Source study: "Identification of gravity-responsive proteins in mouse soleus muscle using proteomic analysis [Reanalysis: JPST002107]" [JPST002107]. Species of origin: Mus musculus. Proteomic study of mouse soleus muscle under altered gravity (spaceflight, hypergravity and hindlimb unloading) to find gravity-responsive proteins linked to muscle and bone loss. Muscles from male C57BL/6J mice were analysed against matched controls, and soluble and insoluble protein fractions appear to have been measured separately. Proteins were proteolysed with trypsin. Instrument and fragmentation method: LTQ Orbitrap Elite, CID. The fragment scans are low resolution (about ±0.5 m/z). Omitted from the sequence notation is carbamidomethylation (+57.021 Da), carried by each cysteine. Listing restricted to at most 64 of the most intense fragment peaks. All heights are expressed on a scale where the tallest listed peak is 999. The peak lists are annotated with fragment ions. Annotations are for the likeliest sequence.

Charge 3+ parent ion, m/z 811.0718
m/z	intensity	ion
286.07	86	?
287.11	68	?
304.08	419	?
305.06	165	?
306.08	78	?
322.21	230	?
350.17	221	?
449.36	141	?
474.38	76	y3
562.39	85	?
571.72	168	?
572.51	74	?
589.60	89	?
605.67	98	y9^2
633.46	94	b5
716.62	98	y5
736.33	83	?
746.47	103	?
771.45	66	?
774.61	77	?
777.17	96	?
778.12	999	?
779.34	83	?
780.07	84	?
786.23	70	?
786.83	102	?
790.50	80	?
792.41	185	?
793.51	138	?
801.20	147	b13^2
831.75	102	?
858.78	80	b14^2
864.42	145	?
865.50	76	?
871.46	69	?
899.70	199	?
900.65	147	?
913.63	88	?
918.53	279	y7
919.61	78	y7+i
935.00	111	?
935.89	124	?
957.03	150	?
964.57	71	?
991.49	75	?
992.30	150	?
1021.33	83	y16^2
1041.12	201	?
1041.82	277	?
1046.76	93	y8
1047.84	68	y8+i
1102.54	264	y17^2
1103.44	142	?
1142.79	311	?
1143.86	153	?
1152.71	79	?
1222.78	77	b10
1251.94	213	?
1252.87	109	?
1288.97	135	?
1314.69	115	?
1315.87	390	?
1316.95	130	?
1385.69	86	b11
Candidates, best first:
1. KVYELQSENMYKSDLEWLR 0.99
Formula: C109H167N27O34S
Matched intensity: 17%
Cleavages seen: 9 of 18
Taxon: Mus musculus
Neutral mass: 2430.194 Da